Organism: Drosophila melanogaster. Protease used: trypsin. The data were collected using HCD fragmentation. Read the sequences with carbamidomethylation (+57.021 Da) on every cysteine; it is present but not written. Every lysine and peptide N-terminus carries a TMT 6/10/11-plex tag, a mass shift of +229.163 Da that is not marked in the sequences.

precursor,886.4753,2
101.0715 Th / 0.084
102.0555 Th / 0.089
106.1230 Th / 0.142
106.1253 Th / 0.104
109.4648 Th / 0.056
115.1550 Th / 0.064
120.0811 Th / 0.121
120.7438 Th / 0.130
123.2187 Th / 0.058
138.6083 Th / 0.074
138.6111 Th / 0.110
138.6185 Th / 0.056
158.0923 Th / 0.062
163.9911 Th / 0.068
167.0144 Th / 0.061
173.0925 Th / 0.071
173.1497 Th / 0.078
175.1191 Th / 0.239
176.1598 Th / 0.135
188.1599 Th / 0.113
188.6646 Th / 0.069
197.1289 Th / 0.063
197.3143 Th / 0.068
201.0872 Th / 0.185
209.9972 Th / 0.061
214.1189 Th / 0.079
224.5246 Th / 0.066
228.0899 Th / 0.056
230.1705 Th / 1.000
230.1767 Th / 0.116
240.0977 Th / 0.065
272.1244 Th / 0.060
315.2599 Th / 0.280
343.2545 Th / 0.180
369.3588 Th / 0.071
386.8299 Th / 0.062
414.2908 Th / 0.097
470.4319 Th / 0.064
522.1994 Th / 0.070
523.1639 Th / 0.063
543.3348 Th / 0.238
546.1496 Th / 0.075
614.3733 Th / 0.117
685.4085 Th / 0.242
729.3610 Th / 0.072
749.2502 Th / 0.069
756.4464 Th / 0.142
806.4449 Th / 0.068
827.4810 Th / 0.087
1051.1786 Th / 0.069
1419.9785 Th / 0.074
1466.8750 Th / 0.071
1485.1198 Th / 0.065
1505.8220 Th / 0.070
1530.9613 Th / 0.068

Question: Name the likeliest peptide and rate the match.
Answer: LAEAAAAAEQLEAER
Estimated confidence: 99%

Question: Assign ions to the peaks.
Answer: imm Q (101.0715) | imm E (102.0555) | y1-NH3+ (158.0923) | y1+ (175.1191) | internal AAA (214.1189) | whole tag (230.1705) | internal AEA (272.1244) | a1+ (315.2599) | b1+ (343.2545) | b2+ (414.2908) | b3+ (543.3348) | b4+ (614.3733) | b5+ (685.4085) | b6+ (756.4464) | b7+ (827.4810)

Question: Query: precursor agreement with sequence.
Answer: The deviation from the calculated m/z of 886.4730 is +2.6 ppm.

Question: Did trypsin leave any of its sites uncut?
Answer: No missed sites.

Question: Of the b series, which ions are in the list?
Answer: b1, b2, b3, b4, b5, b6 and b7.